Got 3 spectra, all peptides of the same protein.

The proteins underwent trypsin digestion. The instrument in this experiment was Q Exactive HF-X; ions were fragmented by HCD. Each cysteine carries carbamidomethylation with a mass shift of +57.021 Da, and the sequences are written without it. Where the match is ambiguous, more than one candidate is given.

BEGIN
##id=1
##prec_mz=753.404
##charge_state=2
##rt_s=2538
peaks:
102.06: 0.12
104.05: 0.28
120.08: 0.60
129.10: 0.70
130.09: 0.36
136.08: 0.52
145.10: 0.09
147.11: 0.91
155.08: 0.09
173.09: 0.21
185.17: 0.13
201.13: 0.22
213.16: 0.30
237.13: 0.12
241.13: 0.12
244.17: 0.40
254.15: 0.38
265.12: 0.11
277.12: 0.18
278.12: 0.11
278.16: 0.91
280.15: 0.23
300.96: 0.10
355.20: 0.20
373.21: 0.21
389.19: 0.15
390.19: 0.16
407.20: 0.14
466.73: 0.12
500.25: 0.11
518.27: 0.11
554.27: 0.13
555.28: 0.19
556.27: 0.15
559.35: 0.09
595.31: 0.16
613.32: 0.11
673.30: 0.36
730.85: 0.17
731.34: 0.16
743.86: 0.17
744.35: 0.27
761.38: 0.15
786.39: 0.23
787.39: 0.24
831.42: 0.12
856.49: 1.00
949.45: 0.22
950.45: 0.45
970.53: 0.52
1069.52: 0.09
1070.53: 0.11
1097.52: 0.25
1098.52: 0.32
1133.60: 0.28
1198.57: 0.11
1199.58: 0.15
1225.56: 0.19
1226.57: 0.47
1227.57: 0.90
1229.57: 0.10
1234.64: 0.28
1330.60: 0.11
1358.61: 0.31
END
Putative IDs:
#1 ATVTYNPAETTLPK (99%)
Annotated peaks: 147.11 y1; 244.17 y2; 559.35 y5; 856.49 y8; 970.53 y9; 1133.60 y10; 173.09 b2; 373.21 b4; 129.10 y1-H2O; 130.09 y1-NH3; 155.08 b2-H2O; 254.15 b3-H2O; 355.20 b4-H2O; 518.27 b5-H2O; 145.10 a2; 613.32 int(PAETTL); 102.06 imm. E; 136.08 imm. Y

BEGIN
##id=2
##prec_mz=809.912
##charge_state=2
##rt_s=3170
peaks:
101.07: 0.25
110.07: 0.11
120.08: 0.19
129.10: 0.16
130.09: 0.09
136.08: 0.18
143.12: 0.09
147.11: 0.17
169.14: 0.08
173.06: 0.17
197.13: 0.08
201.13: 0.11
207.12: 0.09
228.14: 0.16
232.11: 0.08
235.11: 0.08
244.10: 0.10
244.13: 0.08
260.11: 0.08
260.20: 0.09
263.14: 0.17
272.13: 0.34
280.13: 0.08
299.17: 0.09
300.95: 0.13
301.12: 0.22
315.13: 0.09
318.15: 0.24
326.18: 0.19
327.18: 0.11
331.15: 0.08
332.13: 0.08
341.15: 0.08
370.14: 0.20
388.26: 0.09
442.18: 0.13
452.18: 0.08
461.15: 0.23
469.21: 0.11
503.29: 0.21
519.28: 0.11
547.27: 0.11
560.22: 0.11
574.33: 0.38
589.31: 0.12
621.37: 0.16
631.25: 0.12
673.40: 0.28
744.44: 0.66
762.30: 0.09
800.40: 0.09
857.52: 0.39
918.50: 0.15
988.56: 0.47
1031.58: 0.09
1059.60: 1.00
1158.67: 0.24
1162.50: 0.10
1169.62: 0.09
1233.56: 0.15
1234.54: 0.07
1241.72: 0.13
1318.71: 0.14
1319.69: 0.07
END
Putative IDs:
#1 GDQCVAMIAVADQIK (99%)
Annotated peaks: 147.11 y1; 260.20 y2; 388.26 y3; 503.29 y4; 574.33 y5; 673.40 y6; 744.44 y7; 857.52 y8; 988.56 y9; 1059.60 y10; 1158.67 y11; 1318.71 y12; 173.06 b2; 301.12 b3; 461.15 b4; 560.22 b5; 631.25 b6; 762.30 b7; 129.10 y1-H2O; 130.09 y1-NH3; 232.11 int(CV-CO); 244.10 int(DQ); 260.11 int(CV); 315.13 int(ADQ); 331.15 int(CVA); 101.07 imm. Q

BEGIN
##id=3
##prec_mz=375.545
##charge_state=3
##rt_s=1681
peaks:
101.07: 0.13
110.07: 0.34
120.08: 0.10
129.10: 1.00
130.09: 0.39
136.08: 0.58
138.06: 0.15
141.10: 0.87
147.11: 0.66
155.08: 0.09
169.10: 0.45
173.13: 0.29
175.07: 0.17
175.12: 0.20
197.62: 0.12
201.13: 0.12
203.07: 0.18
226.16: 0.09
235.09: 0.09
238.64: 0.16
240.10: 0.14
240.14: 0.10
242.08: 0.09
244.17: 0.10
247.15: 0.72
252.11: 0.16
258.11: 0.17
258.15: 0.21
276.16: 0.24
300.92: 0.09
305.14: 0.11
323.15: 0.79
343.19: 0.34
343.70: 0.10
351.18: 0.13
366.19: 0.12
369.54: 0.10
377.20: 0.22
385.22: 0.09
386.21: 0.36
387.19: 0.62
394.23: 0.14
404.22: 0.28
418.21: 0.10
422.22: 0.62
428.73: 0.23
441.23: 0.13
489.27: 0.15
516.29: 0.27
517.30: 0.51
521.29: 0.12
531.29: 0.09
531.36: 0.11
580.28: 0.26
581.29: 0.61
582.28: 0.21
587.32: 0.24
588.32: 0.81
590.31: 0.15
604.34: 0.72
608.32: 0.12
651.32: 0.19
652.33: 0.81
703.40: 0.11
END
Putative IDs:
#1 ANHVVSLQEK (99%)
Annotated peaks: 147.11 y1; 276.16 y2; 404.22 y3; 517.30 y4; 604.34 y5; 703.40 y6; 323.15 b3; 422.22 b4; 521.29 b5; 608.32 b6; 129.10 y1-H2O; 130.09 y1-NH3; 258.15 y2-H2O; 386.21 y3-H2O; 387.19 y3-NH3; 343.70 y6-NH3 2+; 305.14 b3-H2O; 590.31 b6-H2O; 394.23 a4; 369.54 precursor-H2O 3+; 351.18 int(NHV); 101.07 imm. Q; 110.07 imm. H

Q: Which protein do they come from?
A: Copper-exporting P-type ATPase (RAK27_10975, A0AAW9K6Z7, Carnobacterium maltaromaticum).

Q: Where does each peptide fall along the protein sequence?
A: ATVTYNPAETTLPK (50-63), GDQCVAMIAVADQIK (549-563), ANHVVSLQEK (615-624).

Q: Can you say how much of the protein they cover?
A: The peptides include 39 of the 738 residues of the protein (5%).